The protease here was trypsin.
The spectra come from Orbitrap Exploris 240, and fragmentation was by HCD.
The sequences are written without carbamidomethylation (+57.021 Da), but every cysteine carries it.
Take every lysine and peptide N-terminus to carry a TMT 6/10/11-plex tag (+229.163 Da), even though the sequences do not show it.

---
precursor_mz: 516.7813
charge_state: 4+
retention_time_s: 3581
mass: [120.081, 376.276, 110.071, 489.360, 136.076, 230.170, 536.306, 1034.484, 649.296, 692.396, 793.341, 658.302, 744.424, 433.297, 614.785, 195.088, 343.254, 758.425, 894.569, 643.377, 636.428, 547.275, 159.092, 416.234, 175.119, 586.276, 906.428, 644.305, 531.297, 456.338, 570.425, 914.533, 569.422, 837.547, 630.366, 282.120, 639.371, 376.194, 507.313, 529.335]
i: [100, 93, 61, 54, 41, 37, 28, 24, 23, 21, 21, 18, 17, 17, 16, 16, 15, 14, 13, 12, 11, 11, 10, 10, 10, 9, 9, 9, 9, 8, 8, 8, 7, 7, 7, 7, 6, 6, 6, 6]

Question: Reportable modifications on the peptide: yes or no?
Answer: Negative.

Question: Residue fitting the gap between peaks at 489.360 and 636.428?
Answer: The gap comes to 147.068. The residue that fits is phenylalanine (F), residue mass 147.068.

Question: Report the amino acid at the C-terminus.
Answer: K (lysine).

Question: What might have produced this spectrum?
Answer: GEMMDLQHGSLFLK
Confidence in the match: 99%
Runners-up: none in contention

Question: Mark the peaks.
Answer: 110.07 -> immonium H, 120.08 -> immonium F, 195.09 -> int(HG), 230.17 -> intact tag, 282.12 -> int(HGS), 376.28 -> y1, 416.23 -> b2, 489.36 -> y2, 547.28 -> b3, 586.28 -> b8^2, 614.79 -> b9^2, 636.43 -> y3, 649.30 -> b10-H2O^2, 658.30 -> b10^2, 793.34 -> b5, 906.43 -> b6, 1034.48 -> b7

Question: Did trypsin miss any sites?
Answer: None present.

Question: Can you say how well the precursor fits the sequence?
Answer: Since the calculated m/z is 516.7810, the error works out to +0.6 ppm.